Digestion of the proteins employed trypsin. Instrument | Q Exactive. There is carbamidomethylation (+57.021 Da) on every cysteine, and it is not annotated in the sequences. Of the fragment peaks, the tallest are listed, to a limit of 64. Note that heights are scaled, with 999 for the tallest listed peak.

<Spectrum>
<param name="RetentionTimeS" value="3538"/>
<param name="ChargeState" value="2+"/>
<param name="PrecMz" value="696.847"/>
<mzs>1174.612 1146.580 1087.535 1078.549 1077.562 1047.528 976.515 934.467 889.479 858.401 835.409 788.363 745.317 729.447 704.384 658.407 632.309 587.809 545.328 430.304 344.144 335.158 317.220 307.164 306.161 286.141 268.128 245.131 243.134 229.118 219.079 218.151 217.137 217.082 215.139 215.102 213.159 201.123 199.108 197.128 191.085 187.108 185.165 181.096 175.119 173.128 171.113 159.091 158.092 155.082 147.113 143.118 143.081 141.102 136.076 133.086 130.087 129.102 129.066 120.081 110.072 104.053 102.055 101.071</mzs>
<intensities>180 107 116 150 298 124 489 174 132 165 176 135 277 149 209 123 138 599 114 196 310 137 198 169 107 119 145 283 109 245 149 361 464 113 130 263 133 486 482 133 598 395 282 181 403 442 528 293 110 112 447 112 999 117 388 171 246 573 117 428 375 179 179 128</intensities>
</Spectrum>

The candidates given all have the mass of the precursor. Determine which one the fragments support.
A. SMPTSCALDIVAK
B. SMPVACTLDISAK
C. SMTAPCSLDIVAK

The answer is A, SMPTSCALDIVAK.

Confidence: 99%
Assigned peaks: 147.11 y(1) | 218.15 y(2) | 317.22 y(3) | 430.30 y(4) | 545.33 y(5) | 658.41 y(6) | 729.45 y(7) | 889.48 y(8) | 976.52 y(9) | 1077.56 y(10) | 1174.61 y(11) | 587.81 y(11)++ | 219.08 b(2) | 129.10 y(1)-H2O | 130.09 y(1)-NH3 | 201.12 y(2)-NH3 | 191.09 a(2) | 268.13 internal PTS-H2O | 286.14 internal PTS | 104.05 immonium M